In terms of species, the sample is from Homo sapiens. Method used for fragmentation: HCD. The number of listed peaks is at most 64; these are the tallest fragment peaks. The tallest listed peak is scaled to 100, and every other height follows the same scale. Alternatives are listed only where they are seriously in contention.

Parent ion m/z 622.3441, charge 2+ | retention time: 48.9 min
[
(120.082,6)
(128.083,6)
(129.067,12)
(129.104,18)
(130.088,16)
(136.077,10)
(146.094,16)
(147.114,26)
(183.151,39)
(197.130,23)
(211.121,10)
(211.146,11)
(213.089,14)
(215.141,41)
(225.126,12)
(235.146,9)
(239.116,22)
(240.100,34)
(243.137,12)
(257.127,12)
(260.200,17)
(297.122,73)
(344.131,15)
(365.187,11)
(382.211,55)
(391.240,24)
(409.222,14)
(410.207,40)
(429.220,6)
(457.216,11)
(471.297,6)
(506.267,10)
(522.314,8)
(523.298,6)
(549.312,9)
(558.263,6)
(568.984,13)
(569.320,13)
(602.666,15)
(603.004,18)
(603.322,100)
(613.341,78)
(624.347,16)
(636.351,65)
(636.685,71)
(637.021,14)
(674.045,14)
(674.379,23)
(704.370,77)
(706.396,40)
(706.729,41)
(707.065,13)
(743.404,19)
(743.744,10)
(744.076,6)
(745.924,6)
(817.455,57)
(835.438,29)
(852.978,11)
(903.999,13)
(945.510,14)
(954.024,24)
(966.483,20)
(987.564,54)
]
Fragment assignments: 147.114: y1; 260.200: y2; 391.240: y3; 506.267: y4; 603.322: y5; 704.370: y6; 817.455: y7; 987.564: y9; 257.127: b2; 129.104: y1-H2O; 130.088: y1-NH3; 549.312: y10-H2O²⁺; 239.116: b2-H2O; 240.100: b2-NH3; 297.122: b3-NH3; 409.222: b4-H2O; 410.207: b4-NH3; 835.438: b8-H2O; 966.483: b9-H2O; 613.341: precursor-H2O²⁺; 197.130: LT-H2O internal; 213.089: PD internal; 215.141: LT internal; 344.131: PDM internal; 457.216: PDML internal
Proposed peptide: QQGLLTPDMLK
Confidence: very strong, 99%
Mods: none
Calculated mass: 1242.6642 Da
Precursor mass error: +7.6 ppm
Bonds covered: 8 of 10
Source protein: ATP-dependent RNA helicase SUPV3L1, mitochondrial (SUPV3L1, Q8IYB8)
Location: 739-749